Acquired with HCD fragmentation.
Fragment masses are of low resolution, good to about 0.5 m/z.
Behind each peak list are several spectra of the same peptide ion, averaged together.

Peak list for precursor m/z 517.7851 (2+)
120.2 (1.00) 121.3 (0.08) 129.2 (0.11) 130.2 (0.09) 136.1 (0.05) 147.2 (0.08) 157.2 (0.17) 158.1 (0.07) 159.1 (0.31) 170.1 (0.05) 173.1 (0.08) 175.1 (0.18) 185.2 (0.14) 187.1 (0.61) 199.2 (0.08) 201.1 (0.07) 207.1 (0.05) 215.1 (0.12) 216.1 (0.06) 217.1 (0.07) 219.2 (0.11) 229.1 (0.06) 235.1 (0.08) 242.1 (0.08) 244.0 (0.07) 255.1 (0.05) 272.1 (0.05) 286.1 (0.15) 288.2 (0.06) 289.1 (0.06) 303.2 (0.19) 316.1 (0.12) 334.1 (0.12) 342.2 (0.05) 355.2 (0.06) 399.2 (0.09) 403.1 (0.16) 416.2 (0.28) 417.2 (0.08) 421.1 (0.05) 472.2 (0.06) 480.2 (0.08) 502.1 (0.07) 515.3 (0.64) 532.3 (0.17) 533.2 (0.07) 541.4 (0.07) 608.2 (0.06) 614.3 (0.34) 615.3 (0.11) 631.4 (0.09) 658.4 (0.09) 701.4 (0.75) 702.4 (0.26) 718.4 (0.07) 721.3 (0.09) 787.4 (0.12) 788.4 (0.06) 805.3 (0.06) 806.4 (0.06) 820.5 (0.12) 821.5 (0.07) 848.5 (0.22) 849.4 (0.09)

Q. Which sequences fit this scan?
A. DAFSVVIGAR
Conf.: 99%

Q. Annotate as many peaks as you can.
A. y1 = 175.1, y3 = 303.2, y4 = 416.2, y5 = 515.3, y6 = 614.3, y7 = 701.4, y8 = 848.5, b2 = 187.1, b3 = 334.1, b4 = 421.1, y1-H2O = 157.2, y2-NH3 = 229.1, y3-NH3 = 286.1, y4-NH3 = 399.2, b2-NH3 = 170.1, b3-H2O = 316.1, b4-H2O = 403.1, b5-H2O = 502.1, a2 = 159.1, imm F = 120.2, y4 M+1 = 417.2, y6 M+1 = 615.3, y7 M+1 = 702.4, y8 M+1 = 849.4

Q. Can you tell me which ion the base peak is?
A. The m/z 120.2 peak is imm F, meaning the immonium ion of phenylalanine.

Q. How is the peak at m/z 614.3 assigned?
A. m/z: 614.3 | Ion: y6 | Description: the last 6 residues (VVIGAR), charge 1+